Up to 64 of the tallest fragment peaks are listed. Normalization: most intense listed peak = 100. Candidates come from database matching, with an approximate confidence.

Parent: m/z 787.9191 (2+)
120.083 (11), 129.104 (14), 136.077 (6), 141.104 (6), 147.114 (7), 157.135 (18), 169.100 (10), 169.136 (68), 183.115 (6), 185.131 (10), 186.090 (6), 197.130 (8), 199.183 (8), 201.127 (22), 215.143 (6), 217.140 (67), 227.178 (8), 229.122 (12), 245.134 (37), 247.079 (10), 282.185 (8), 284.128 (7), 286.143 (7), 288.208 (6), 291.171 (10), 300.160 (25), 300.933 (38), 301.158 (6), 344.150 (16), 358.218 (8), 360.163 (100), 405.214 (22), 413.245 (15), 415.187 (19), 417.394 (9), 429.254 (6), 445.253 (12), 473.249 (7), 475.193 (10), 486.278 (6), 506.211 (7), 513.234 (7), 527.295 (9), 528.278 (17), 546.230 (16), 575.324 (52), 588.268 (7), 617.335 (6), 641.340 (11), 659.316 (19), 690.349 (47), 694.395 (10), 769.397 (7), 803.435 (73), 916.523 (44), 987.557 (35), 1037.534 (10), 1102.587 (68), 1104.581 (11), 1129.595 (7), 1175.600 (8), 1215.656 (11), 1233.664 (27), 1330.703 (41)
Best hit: LMDIDAIIDGLNSGK
Estimated probability: 0.99
Runners-up: none in contention
PTMs: none
Calculated monoisotopic mass: 1573.8022 Da
Mass error: +13.6 ppm
Intensity explained: 68%
Bond coverage: 11 of 14
Observed mass: 1573.824 Da
Residues whose order the peaks leave open: L1-M2, G10-L11, S13-G14
Explained peaks:
ion	m/z
y1	147.114
y3	291.171
y4	405.214
y6	575.324
y7	690.349
y8	803.435
y9	916.523
y10	987.557
y11	1102.587
y13	1330.703
b2	245.134
b3	360.163
b4	473.249
b6	659.316
y1-H2O	129.104
a2	217.140
a4	445.253
internal AI-CO	157.135
internal AI	185.131
internal II-CO	199.183
internal DI-CO	201.127
internal II	227.178
internal DI	229.122
internal MD	247.079
internal IDG	286.143
internal IDA	300.160
internal DID	344.150
internal IDAI	413.245
internal DIDA	415.187
internal MDID	475.193

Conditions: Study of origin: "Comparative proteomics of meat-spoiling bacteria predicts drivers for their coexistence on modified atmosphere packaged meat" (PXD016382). The sample: material: bacterial cells; medium: meat simulation medium; time: exponential growth phase. Proteins were subjected to digestion with trypsin. Fragmentation was carried out by HCD, with Q Exactive HF-X as the instrument.